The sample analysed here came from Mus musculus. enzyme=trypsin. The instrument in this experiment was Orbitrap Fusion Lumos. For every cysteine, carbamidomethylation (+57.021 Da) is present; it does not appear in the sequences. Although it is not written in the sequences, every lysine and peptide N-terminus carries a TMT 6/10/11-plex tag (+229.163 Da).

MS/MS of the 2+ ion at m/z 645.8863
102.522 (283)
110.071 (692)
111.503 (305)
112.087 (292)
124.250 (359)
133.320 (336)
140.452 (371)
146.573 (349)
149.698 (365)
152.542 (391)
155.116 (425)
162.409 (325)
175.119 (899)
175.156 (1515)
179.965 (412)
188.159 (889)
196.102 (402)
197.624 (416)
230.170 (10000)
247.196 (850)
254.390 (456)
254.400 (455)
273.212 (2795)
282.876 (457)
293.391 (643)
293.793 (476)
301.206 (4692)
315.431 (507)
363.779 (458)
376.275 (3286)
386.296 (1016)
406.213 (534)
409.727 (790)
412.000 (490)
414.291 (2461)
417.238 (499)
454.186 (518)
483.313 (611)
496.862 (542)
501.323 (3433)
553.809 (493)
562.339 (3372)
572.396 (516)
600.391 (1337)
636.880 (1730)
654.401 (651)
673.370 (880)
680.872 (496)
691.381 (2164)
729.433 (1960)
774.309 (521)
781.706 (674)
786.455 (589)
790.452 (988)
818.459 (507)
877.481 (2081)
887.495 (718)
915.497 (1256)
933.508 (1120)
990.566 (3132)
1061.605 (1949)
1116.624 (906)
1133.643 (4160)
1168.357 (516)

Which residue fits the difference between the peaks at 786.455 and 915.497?
The interval measures 129.042 and matches glutamate (E), residue mass 129.043.

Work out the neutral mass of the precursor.
M = (m/z − 1.00728) × 2 = 1289.758 Da.

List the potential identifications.
ALSVEGEK, confident, 99%

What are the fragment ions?
230.17 (whole tag); 301.21 (b1); 501.32 (b3); 562.34 (y3); 376.28 (y1); 990.57 (y7); 273.21 (a1); 414.29 (b2); 691.38 (y4); 877.48 (y6); 729.43 (b5); 636.88 (precursor-H2O++); 600.39 (b4); 915.50 (b7); 386.30 (a2); 790.45 (y5); 673.37 (y4-H2O); 483.31 (b3-H2O); 786.46 (b6); 572.40 (a4)

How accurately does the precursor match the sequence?
m/z calculated: 645.8871. Resulting error: -1.2 ppm.